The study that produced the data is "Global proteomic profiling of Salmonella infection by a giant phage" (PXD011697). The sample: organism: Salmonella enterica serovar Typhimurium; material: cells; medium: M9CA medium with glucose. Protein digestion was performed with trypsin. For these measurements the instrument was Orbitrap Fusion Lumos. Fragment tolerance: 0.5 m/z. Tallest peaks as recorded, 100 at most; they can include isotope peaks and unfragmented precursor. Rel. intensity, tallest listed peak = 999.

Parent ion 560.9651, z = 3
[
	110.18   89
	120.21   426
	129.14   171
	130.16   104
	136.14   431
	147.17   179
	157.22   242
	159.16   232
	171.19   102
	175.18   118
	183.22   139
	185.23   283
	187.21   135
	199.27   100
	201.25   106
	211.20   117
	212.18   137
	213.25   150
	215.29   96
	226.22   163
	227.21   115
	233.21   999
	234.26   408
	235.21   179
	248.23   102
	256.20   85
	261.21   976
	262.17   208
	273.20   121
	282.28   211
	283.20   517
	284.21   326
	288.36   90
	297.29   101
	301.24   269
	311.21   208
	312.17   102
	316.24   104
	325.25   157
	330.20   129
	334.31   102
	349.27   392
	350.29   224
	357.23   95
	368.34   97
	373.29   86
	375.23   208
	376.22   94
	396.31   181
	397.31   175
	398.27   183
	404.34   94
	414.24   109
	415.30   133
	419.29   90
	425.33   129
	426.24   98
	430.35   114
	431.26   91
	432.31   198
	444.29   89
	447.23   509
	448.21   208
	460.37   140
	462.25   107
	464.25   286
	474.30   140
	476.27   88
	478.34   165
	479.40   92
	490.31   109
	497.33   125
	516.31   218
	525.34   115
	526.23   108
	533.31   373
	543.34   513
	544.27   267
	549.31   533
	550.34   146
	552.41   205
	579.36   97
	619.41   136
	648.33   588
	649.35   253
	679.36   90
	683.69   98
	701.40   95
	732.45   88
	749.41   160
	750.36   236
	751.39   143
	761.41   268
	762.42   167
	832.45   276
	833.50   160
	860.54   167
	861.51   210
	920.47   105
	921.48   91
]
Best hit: FYITPGAVAIVAEDSK, 99%
Elemental formula: C78H121N17O24
Theoretical neutral mass: 1679.8770 Da
Precursor error: -2.1 ppm
Backbone bonds with an ion: 10 of 15
Observed mass: 1679.873 Da
Order taken from the database: F1-Y2, I3-T4, P5-G6, A12-E13, D14-S15
Peaks accounted for: F immonium = 120.21, y1-H2O = 129.14, Y immonium = 136.14, y1 = 147.17, a2 = 283.20, b2 = 311.21, y3 = 349.27, b8++ = 425.33, b4 = 525.34, y5 = 549.31, y5 iso1 = 550.34, y6 = 648.33, y6 iso1 = 649.35, b6 = 679.36, b7 = 750.36, b7 iso1 = 751.39, y7 = 761.41, y7 iso1 = 762.42, y8 = 832.45, y8 iso1 = 833.50, b9 = 920.47